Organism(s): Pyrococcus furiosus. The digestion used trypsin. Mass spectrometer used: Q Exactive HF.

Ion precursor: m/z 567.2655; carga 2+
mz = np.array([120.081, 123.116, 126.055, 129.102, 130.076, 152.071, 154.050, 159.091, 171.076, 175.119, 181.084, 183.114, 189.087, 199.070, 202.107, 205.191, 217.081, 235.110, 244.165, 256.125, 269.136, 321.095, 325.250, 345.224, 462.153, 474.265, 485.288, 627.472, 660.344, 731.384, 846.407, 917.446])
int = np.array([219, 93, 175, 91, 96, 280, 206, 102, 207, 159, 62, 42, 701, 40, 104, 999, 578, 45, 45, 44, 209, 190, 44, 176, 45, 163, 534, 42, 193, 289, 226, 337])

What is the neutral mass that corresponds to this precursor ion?
Taking the proton mass 1.00728 off the m/z and then multiplying by 2 gives 1132.516 Da.

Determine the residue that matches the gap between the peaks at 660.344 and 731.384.
The match is alanine (A): gap 71.040, residue mass 71.037.

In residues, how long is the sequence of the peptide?
Its length is 10 residues.

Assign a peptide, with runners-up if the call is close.
SEADAWEAVR
Certainty: 99%
Other contenders: none found

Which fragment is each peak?
159.091 imm(W), 175.119 y1, 189.087 a2, 199.070 b2-H2O, 217.081 b2, 345.224 y3, 474.265 y4, 660.344 y5, 731.384 y6, 846.407 y7, 917.446 y8

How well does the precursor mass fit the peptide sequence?
The error is +1.4 ppm relative to the theoretical m/z of 567.2647.

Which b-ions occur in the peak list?
b2.